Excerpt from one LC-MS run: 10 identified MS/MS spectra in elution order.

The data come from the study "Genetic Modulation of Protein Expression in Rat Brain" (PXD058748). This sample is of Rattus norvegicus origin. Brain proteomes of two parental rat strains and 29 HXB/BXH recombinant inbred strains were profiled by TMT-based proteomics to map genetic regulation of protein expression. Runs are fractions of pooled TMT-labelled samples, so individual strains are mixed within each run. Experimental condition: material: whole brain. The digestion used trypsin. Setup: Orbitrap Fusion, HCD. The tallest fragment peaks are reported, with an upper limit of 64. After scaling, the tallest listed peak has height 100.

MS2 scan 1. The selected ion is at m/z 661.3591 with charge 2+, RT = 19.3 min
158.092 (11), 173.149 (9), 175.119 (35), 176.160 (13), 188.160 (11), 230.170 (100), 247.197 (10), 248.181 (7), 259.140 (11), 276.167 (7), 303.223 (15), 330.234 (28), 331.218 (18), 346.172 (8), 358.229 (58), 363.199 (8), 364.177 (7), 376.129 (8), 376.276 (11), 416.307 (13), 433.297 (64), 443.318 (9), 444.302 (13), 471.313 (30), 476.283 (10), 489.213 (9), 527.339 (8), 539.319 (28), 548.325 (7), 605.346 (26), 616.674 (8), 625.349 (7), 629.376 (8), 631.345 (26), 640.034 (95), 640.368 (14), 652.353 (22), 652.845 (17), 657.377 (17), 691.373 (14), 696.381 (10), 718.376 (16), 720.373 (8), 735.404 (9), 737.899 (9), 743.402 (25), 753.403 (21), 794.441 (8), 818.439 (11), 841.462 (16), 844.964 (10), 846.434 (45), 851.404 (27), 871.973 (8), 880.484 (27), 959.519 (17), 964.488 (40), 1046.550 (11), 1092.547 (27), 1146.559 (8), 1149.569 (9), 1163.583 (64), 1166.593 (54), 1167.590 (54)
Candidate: (tmt)-QIC(cam)SQLSTR (0.99)
Elemental formula: C51[13C]4H97N16[15N]O18S | Intensity explained: 43% | Backbone bonds with an ion: 8 of 8 | Order not shown by the fragments: none
Marked peaks: 158.09: y1-NH3+ | 175.12: y1+ | 230.17: intact tag | 259.14: y2-NH3+ | 276.17: y2+ | 330.23: a1+ | 346.17: y3-NH3+ | 358.23: b1+ | 363.20: y3+ | 376.13: internal C(cam)SQ | 443.32: a2+ | 471.31: b2+ | 476.28: y4+ | 489.21: internal IC(cam)SQ | 631.35: b3+ | 652.35: precursor-H2O++ | 652.85: precursor-NH3++ | 691.37: y6+ | 718.38: b4+ | 818.44: a5+ | 846.43: b5+ | 851.40: y7+ | 959.52: b6+ | 964.49: y8+ | 1046.55: b7+

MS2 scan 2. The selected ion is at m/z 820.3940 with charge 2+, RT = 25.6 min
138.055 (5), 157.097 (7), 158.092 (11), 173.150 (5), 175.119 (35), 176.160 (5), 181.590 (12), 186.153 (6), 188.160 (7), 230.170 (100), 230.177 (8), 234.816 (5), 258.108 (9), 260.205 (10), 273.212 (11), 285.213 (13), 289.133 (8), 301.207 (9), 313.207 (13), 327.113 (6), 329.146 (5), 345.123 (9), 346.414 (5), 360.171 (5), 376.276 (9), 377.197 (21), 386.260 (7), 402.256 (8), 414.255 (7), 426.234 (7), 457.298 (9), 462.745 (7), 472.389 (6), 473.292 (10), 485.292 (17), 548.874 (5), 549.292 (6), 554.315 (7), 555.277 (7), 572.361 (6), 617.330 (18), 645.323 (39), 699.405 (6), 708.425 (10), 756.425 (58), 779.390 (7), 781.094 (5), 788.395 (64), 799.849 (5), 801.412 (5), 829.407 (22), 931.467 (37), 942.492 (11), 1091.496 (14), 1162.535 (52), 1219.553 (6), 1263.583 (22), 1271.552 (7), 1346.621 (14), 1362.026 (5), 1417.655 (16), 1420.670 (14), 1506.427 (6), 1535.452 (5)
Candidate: (tmt)-M(ox)TAC(cam)PSLQEAMR (0.90)
Elemental formula: C63[13C]4H115N18[15N]O22S3 | Intensity explained: 56% | Backbone bonds with an ion: 5 of 11 | Order not shown by the fragments: M1-T2, P5-E9, A10-M11
Marked peaks: 158.09: y1-NH3+ | 175.12: y1+ | 230.17: intact tag | 289.13: y2-NH3+ | 327.11: internal C(cam)PS-H2O | 329.15: internal QEA | 345.12: internal C(cam)PS | 360.17: y3-NH3+ | 377.20: y3+ | 414.26: b2-CH4SO+ | 426.23: internal PSLQ | 485.29: b3-CH4SO+ | 549.29: b3+ | 555.28: internal PSLQE | 645.32: b4-CH4SO+ | 788.40: precursor-CH4SO++ | 829.41: b6-CH4SO+ | 931.47: y8+ | 942.49: b7-CH4SO+ | 1091.50: y9+ | 1162.54: y10+ | 1263.58: b9+

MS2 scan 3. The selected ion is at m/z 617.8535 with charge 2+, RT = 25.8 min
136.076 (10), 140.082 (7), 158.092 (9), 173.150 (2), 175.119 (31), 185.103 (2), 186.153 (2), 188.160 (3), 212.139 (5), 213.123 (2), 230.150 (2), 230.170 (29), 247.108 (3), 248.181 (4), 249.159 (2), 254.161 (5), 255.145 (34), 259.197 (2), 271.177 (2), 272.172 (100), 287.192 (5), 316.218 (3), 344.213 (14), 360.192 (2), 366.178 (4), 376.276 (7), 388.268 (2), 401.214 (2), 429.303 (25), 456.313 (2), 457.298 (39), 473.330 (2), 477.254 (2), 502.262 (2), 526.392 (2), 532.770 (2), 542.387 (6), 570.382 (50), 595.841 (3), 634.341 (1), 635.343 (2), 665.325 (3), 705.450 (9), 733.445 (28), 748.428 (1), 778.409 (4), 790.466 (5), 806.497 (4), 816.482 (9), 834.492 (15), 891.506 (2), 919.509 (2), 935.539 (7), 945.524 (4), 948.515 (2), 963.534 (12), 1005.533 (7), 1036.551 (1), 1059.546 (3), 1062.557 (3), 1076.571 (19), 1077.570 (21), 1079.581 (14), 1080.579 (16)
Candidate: (tmt)-GGILYTEPR (0.99)
Elemental formula: C53[13C]4H92N13[15N]O16 | Intensity explained: 74% | Backbone bonds with an ion: 8 of 8 | Order not shown by the fragments: none
Marked peaks: 136.08: imm(Y) | 158.09: y1-NH3+ | 175.12: y1+ | 230.17: intact tag | 254.16: y2-H2O+ | 255.15: y2-NH3+ | 259.20: a1+ | 272.17: y2+ | 287.19: b1+ | 316.22: a2+ | 344.21: b2+ | 401.21: y3+ | 429.30: a3+ | 457.30: b3+ | 502.26: y4+ | 542.39: a4+ | 570.38: b4+ | 665.33: y5+ | 705.45: a5+ | 733.45: b5+ | 778.41: y6+ | 806.50: a6+ | 816.48: b6-H2O+ | 834.49: b6+ | 935.54: a7+ | 945.52: b7-H2O+ | 948.52: y8+ | 963.53: b7+

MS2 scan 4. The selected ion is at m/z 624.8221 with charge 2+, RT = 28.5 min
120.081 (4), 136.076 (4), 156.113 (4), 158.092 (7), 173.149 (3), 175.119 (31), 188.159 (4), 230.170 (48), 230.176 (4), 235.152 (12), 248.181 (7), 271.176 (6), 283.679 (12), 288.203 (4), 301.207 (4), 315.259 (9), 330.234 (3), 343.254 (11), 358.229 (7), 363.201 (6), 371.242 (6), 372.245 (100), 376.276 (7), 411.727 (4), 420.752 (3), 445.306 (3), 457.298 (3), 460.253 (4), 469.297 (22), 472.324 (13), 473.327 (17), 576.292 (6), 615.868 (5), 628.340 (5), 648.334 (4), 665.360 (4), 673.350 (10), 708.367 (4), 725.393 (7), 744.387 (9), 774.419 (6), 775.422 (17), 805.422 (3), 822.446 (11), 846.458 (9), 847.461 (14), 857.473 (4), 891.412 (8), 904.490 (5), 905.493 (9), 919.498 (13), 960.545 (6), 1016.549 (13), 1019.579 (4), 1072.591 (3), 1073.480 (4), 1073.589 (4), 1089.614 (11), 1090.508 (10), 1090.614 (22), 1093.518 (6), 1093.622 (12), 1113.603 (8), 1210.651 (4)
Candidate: (tmt)-QWEALC(cam)GR (0.90)
Elemental formula: C51[13C]4H86N15[15N]O15S | Intensity explained: 21% | Backbone bonds with an ion: 5 of 7 | Order not shown by the fragments: W2-E3, C6-G7
Marked peaks: 158.09: y1-NH3+ | 175.12: y1+ | 230.17: intact tag | 330.23: a1+ | 358.23: b1+ | 576.29: y5+ | 673.35: b3+ | 744.39: b4+ | 857.47: b5+ | 891.41: y7+
Likely interfering peptide: (tmt)-AAPPPPPPPPPPLGADR (3+, m/z 625.02): 372.25: b2+ | 469.30: b3+ | 628.34: y6+ | 725.39: y7+ | 822.45: y8+ | 919.50: y9+ | 1016.55: y10+ | 1113.60: y11+ | 1210.65: y12+

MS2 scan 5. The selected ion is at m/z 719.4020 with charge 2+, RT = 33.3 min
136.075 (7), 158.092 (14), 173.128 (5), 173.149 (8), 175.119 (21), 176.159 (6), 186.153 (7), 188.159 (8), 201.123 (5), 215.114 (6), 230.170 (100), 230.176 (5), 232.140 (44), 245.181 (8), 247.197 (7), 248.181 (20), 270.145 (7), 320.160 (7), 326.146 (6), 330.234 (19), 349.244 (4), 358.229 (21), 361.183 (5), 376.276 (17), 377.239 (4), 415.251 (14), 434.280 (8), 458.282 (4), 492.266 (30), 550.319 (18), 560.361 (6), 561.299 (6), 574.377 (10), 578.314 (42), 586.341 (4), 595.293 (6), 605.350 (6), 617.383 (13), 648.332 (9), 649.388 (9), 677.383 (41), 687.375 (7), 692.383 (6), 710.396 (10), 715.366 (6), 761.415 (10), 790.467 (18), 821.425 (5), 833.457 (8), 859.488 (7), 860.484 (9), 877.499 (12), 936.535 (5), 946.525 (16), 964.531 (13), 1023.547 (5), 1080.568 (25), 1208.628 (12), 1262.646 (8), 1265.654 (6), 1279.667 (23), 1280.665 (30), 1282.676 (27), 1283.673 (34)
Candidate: (tmt)-QGYVLSSIEGR (0.99)
Elemental formula: C60[13C]4H105N16[15N]O20 | Intensity explained: 59% | Backbone bonds with an ion: 10 of 10 | Order not shown by the fragments: none
Marked peaks: 136.08: imm(Y) | 158.09: y1-NH3+ | 173.13: internal LS-CO | 175.12: y1+ | 201.12: internal LS | 215.11: y2-NH3+ | 230.17: intact tag | 232.14: y2+ | 320.16: internal GYV | 330.23: a1+ | 358.23: b1+ | 361.18: y3+ | 415.25: b2+ | 550.32: a3+ | 561.30: y5+ | 578.31: b3+ | 648.33: y6+ | 649.39: a4+ | 677.38: b4+ | 710.40: precursor-H2O++ | 761.42: y7+ | 790.47: b5+ | 859.49: b6-H2O+ | 860.48: y8+ | 877.50: b6+ | 936.54: a7+ | 946.53: b7-H2O+ | 964.53: b7+ | 1023.55: y9+ | 1080.57: y10+

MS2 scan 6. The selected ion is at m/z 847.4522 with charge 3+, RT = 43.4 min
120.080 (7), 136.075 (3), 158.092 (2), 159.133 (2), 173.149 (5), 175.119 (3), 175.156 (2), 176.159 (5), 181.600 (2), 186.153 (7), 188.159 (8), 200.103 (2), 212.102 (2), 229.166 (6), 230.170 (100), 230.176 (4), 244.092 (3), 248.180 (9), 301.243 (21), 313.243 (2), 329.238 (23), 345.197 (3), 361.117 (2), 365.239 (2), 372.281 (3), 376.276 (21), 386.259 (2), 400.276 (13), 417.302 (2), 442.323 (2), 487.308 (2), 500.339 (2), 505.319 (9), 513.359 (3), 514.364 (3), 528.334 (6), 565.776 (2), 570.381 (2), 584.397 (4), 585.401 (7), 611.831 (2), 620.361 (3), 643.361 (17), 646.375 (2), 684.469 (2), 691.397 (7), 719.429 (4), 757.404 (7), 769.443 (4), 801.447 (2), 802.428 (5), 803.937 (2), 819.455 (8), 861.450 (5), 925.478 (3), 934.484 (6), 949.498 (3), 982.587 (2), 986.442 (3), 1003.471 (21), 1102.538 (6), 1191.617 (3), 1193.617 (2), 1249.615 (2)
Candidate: (tmt)-VAQDNMDVFK(tmt)DQWEK(tmt) (0.99)
Elemental formula: C105[13C]12H181N24[15N]3O33S | Intensity explained: 76% | Backbone bonds with an ion: 13 of 14 | Order not shown by the fragments: M6-D7
Marked peaks: 120.08: imm(F) | 200.10: internal AQ | 230.17: intact tag | 244.09: internal QD | 301.24: a1+ | 329.24: b1+ | 361.12: internal DNM | 372.28: a2+ | 376.28: y1+ | 400.28: b2+ | 487.31: y2-H2O+ | 500.34: a3+ | 505.32: y2+ | 528.33: b3+ | 620.36: internal FK(tmt)D | 643.36: b4+ | 646.38: y6++ | 691.40: y3+ | 719.43: internal DVFK(tmt) | 757.40: b5+ | 769.44: y8++ | 801.45: y4-H2O+ | 802.43: y4-NH3+ | 803.94: b10++ | 819.46: y4+ | 861.45: b11++ | 925.48: b12++ | 934.48: y5+ | 949.50: y11++ | 986.44: b7-NH3+ | 1003.47: b7+ | 1102.54: b8+ | 1249.62: b9+

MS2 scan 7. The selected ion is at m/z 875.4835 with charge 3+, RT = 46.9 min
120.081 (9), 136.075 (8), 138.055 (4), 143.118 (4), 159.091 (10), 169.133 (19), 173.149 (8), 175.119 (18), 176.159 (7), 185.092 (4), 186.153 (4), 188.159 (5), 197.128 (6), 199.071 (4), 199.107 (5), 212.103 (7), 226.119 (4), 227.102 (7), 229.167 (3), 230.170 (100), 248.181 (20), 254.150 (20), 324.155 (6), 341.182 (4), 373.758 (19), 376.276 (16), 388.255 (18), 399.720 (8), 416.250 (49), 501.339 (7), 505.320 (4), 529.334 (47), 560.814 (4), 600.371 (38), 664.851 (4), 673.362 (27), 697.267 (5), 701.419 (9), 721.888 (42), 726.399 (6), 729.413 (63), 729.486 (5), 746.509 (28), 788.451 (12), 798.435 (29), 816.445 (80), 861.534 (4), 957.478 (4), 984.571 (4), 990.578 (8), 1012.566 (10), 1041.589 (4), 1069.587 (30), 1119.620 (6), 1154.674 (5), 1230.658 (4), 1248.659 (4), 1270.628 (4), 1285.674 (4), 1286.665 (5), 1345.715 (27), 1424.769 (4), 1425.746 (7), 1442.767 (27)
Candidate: (tmt)-WLAESPVGLPPEEEDK(tmt)LTR (0.99)
Elemental formula: C113[13C]8H192N26[15N]2O36 | Intensity explained: 85% | Backbone bonds with an ion: 15 of 18 | Order not shown by the fragments: P6-V7, K16-T18
Marked peaks: 159.09: imm(W) | 169.13: internal PV-CO | 175.12: y1+ | 185.09: internal SP | 197.13: internal PV | 199.11: internal PE-CO | 227.10: internal PE | 230.17: intact tag | 254.15: internal PVG | 324.16: internal PPE | 341.18: internal SPVG | 373.76: y4++ | 388.26: a1+ | 416.25: b1+ | 501.34: a2+ | 529.33: b2+ | 600.37: b3+ | 664.85: y9-NH3++ | 673.36: y9++ | 697.27: internal PPEEED | 701.42: a4+ | 721.89: y10++ | 729.41: b4+ | 729.49: y4-NH3+ | 746.51: y4+ | 788.45: a5+ | 798.44: b5-H2O+ | 816.45: b5+ | 861.53: y5+ | 957.48: internal PEEEDK(tmt) | 984.57: a7+ | 990.58: y6+ | 1012.57: b7+ | 1041.59: a8+ | 1069.59: b8+ | 1119.62: y7+ | 1230.66: y8-H2O+ | 1248.66: y8+ | 1345.72: y9+ | 1424.77: y10-H2O+ | 1425.75: y10-NH3+ | 1442.77: y10+

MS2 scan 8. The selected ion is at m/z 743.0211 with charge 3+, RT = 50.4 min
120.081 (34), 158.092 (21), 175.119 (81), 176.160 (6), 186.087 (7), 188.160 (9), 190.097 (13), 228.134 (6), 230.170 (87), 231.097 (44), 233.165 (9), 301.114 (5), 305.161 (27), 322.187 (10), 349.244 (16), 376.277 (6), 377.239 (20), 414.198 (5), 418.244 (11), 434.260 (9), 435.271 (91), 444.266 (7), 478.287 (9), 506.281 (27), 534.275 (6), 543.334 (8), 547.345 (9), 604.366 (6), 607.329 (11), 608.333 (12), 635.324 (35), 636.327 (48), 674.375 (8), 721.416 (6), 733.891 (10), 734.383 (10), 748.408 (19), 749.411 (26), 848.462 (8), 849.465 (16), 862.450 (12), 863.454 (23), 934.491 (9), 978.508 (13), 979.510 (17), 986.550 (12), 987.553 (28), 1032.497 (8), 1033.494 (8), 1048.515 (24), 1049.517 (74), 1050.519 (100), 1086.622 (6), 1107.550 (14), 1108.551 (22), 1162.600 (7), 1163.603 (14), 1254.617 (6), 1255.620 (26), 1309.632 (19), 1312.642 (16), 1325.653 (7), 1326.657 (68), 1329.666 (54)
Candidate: (tmt)-VDVMQQC(cam)DDGWFVGVSR (0.90)
Elemental formula: C93[13C]4H148N25[15N]O30S2 | Intensity explained: 19% | Backbone bonds with an ion: 5 of 16 | Order not shown by the fragments: V1-D2, Q5-V13, G14-S16
Marked peaks: 120.08: imm(F) | 158.09: y1-NH3+ | 175.12: y1+ | 230.17: intact tag | 418.24: y4+ | 444.27: b2+ | 543.33: b3+ | 674.38: b4+
Likely interfering peptide: (tmt)-FEELNADLFR (2+, m/z 741.89): 322.19: y2+ | 435.27: y3+ | 506.28: b2+ | 635.32: b3+ | 748.41: b4+ | 848.46: y7+ | 862.45: b5+ | 1048.52: b7+

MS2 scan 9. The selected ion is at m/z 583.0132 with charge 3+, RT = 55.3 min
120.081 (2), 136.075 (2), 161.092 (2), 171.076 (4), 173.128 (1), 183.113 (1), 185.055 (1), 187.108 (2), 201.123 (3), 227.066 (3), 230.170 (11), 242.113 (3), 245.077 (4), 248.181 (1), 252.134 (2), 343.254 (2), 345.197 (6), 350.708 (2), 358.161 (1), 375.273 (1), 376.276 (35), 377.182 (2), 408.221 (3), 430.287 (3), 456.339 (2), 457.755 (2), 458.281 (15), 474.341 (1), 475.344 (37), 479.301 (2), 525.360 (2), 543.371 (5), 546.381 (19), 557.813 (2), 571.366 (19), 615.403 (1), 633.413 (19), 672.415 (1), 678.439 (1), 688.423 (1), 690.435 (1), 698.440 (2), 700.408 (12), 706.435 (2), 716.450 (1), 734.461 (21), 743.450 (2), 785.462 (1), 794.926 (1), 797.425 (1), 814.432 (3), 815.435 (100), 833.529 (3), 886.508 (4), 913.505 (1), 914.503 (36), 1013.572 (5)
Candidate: (tmt)-DILEDVVTSAVK(tmt) (0.99)
Elemental formula: C72[13C]8H137N15[15N]2O25 | Intensity explained: 87% | Backbone bonds with an ion: 11 of 11 | Order not shown by the fragments: none
Marked peaks: 173.13: internal VT-CO | 183.11: internal VT-H2O | 201.12: internal VT | 227.07: internal ED-H2O | 230.17: intact tag | 245.08: internal ED | 345.20: b1+ | 358.16: internal LED | 376.28: y1+ | 430.29: a2+ | 458.28: b2+ | 475.34: y2+ | 543.37: a3+ | 546.38: y3+ | 571.37: b3+ | 615.40: y4-H2O+ | 633.41: y4+ | 672.42: a4+ | 700.41: b4+ | 716.45: y5-H2O+ | 734.46: y5+ | 797.43: b5-H2O+ | 815.44: b5+ | 833.53: y6+ | 886.51: a6+ | 914.50: b6+ | 1013.57: b7+

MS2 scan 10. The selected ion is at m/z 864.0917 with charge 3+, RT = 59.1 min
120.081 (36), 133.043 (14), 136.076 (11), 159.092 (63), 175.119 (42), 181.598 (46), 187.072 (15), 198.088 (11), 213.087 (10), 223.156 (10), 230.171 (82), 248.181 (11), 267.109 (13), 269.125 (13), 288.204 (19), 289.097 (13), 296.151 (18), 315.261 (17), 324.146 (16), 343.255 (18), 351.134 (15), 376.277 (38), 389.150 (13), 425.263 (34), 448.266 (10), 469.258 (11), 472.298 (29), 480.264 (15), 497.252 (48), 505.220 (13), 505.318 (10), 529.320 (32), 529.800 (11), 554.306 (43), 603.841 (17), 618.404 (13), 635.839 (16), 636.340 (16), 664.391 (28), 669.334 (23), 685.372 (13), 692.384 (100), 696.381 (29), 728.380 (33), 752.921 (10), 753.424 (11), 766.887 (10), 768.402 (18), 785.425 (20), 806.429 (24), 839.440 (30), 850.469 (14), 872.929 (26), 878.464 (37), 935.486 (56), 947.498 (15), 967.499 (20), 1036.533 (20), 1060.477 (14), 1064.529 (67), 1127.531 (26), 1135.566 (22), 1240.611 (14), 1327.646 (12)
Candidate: (tmt)-LEGYWGEAQSLC(cam)QAVDEHLR (0.99)
Elemental formula: C110[13C]4H173N30[15N]O36S | Intensity explained: 60% | Backbone bonds with an ion: 19 of 19 | Order not shown by the fragments: none
Marked peaks: 133.04: imm(C(cam)) | 136.08: imm(Y) | 159.09: imm(W) | 175.12: y1+ | 187.07: internal EG | 230.17: intact tag | 267.11: internal EH | 288.20: y2+ | 289.10: internal C(cam)Q | 315.26: a1+ | 343.26: b1+ | 425.26: y3+ | 472.30: b2+ | 529.32: b3+ | 554.31: y4+ | 664.39: a4+ | 669.33: y5+ | 692.38: b4+ | 768.40: y6+ | 839.44: y7+ | 850.47: a5+ | 878.46: b5+ | 935.49: b6+ | 967.50: y8+ | 1036.53: a7+ | 1064.53: b7+ | 1127.53: y9+ | 1135.57: b8+ | 1240.61: y10+ | 1327.65: y11+